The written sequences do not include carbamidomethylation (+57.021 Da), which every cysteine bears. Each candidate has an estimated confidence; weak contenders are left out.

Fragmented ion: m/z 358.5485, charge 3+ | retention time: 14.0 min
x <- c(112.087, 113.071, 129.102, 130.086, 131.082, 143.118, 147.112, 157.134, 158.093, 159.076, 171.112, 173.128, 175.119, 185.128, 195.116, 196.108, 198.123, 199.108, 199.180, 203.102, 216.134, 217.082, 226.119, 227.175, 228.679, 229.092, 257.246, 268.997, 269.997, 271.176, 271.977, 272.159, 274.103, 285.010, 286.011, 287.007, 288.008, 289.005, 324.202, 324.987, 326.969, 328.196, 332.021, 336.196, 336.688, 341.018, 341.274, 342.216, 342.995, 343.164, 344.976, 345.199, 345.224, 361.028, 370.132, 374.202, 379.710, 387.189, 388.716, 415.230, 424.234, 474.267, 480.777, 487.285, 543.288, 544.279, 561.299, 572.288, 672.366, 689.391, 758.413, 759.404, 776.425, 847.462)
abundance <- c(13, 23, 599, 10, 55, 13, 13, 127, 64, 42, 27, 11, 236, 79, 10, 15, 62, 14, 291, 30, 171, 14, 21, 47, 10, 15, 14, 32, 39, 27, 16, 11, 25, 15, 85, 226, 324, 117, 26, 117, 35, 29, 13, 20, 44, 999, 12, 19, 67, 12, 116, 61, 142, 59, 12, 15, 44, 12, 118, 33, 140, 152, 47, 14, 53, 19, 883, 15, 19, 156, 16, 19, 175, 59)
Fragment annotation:
175.119 y1 +R
345.224 y3 +GI
474.267 y4 +E
561.299 y5 +S
689.391 y6 +K
345.199 y6(2+)
776.425 y7 +S
388.716 y7(2+)
847.462 y8 +A
424.234 y8(2+)
480.777 y9(2+) +L
227.175 b2 +LL
158.093 y1-NH3
271.176 y2-NH3
328.196 y3-NH3
543.288 y5-H2O
672.366 y6-NH3
336.196 y6-H2O(2+)
336.688 y6-NH3(2+)
758.413 y7-H2O
759.404 y7-NH3
379.710 y7-H2O(2+)
415.230 y8-H2O(2+)
199.180 a2
131.082 int(AS-CO)
143.118 int(GI-CO)
157.134 int(LA-CO)
159.076 int(AS)
171.112 int(GI)
185.128 int(LA)
198.123 int(SK-H2O)
216.134 int(SK)
217.082 int(SE)
272.159 int(LAS)
274.103 int(SEG)
374.202 int(ASKS)
387.189 int(SEGI)
112.087 Imm-R-NH3
Best match: LLASKSEGIR
Estimated confidence: firm, 99%
Formula: C46H84N14O15; Calculated monoisotopic mass: 1072.6241 Da; Error: -0.4 ppm; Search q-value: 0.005; Protein match: Lipopolysaccharide-responsive and beige-like anchor protein (Lrba, Q9ESE1); Location: 727-736; Protein's organism: Mus musculus; Residues the ladder does not order: G8-I9

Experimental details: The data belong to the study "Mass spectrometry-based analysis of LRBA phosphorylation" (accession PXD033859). Source organism: Mus musculus. Myc-tagged LRBA was overexpressed with the vasopressin V2 receptor in HEK293T cells and treated with the V2R agonist dDAVP or vehicle. LRBA was pulled down, gel-separated and digested with different proteases to map phosphorylation sites. Conditions of this sample: strain: HEK293T; extract: trypsin digest. Digest: trypsin. Note that the instrument was Orbitrap Fusion Lumos.